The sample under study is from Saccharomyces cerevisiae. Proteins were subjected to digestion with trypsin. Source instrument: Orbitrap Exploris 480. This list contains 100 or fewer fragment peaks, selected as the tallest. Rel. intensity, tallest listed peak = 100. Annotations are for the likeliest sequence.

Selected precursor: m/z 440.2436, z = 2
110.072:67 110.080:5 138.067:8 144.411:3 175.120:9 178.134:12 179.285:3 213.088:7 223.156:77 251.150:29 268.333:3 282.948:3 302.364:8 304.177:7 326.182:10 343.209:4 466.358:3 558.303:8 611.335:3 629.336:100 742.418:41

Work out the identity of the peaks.
y6 629.336
a2 223.156
immonium H 110.072
y7 742.418
b2 251.150
y3-17 326.182
y1 175.120
y5 558.303
b3-18 304.177
y3 343.209
y6-18 611.335

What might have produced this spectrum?
HIATNPAR - confident

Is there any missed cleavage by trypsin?
None present.

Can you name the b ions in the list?
b2.

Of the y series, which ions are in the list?
y1, y3, y5, y6 and y7.